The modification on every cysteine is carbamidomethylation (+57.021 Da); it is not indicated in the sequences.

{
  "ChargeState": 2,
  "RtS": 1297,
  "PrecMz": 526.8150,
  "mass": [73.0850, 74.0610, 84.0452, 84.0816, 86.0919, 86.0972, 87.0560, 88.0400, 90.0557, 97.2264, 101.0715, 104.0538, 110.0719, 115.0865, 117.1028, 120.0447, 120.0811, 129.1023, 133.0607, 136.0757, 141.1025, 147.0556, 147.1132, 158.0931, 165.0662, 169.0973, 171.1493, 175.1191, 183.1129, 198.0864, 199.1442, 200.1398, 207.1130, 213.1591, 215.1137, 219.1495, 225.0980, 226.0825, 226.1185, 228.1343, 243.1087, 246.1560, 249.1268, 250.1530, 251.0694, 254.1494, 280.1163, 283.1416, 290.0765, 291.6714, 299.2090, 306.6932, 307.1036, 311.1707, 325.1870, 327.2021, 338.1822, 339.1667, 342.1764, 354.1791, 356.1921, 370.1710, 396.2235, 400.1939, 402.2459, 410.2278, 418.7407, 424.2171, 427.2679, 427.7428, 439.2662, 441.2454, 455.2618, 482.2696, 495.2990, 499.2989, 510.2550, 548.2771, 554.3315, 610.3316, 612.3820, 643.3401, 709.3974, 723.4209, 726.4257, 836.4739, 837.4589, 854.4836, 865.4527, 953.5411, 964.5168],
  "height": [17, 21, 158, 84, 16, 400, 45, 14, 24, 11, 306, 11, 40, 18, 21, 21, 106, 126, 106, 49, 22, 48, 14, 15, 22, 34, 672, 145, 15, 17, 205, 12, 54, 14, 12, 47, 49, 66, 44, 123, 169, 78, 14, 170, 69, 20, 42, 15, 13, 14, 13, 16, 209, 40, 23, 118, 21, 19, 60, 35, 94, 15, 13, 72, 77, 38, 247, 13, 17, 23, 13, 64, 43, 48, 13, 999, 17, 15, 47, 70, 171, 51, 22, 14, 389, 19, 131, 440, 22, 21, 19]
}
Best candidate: VVQNLPGVAR, 0.99
PTMs: none; Formula: C46H81N15O13; Theoretical neutral mass: 1051.6138 Da; Mass error: +1.5 ppm; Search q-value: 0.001; Organism: Myxococcus xanthus; Order not fixed by the main ion series: G7-V8
Ion assignments: 84.0452 -> imm(Q-NH3), 86.0972 -> imm(L/I), 87.0560 -> imm(N), 101.0715 -> imm(Q), 158.0931 -> y1-NH3, 171.1493 -> a2, 175.1191 -> y1, 199.1442 -> b2, 200.1398 -> internal VQ-CO, 215.1137 -> internal QN-CO, 228.1343 -> internal VQ, 243.1087 -> internal QN, 246.1560 -> y2, 250.1530 -> y5^2, 254.1494 -> internal PGV, 299.2090 -> a3, 306.6932 -> y6^2, 325.1870 -> internal NLP, 327.2021 -> b3, 342.1764 -> internal VQN, 356.1921 -> internal QNL, 402.2459 -> y4, 424.2171 -> b4-NH3, 427.7428 -> y8^2, 441.2454 -> b4, 455.2618 -> internal VQNL, 482.2696 -> y5-NH3, 499.2989 -> y5, 554.3315 -> b5, 612.3820 -> y6, 709.3974 -> y7-NH3, 726.4257 -> y7, 837.4589 -> y8-NH3, 854.4836 -> y8

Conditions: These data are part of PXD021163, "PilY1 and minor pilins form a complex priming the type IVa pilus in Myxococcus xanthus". Derived from Myxococcus xanthus DK 1622. Conditions of this sample: strain: DK1622 derivative. The peptides result from digestion with trypsin. Measured on Q Exactive.